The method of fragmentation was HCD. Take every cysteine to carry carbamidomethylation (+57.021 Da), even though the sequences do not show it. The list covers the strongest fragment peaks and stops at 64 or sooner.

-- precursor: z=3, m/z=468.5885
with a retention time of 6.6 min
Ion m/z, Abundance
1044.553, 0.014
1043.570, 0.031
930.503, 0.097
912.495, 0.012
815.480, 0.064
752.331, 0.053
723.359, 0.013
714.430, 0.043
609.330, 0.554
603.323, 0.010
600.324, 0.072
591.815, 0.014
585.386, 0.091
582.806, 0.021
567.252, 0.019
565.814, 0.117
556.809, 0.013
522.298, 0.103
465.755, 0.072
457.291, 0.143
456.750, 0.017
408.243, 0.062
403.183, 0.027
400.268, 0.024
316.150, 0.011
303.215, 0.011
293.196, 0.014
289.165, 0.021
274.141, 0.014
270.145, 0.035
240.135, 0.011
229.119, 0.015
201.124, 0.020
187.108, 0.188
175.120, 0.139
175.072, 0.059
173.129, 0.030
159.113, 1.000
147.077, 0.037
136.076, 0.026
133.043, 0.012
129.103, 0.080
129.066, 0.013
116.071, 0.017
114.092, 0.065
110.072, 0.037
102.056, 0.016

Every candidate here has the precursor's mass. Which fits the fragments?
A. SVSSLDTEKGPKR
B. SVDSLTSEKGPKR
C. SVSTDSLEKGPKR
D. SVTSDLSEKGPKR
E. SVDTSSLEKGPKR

Candidate A.

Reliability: very high
Assigned peaks:
| m/z | ion |
|---|---|
| 175.120 | y_1 |
| 303.215 | y_2 |
| 400.268 | y_3 |
| 457.291 | y_4 |
| 585.386 | y_5 |
| 293.196 | y_5^2 |
| 714.430 | y_6 |
| 815.480 | y_7 |
| 408.243 | y_7^2 |
| 930.503 | y_8 |
| 465.755 | y_8^2 |
| 522.298 | y_9^2 |
| 565.814 | y_10^2 |
| 609.330 | y_11^2 |
| 187.108 | b_2 |
| 274.141 | b_3 |
| 912.495 | y_8-18 |
| 456.750 | y_8-18^2 |
| 556.809 | y_10-18^2 |
| 600.324 | y_11-18^2 |
| 159.113 | a_2 |
| 147.077 | int(SS-28) |
| 173.129 | int(SL-28) |
| 175.072 | int(SS) |
| 201.124 | int(SL) |
| 229.119 | int(LD) |
| 316.150 | int(SLD) |
| 403.183 | int(SSLD) |
| 102.056 | immonium E |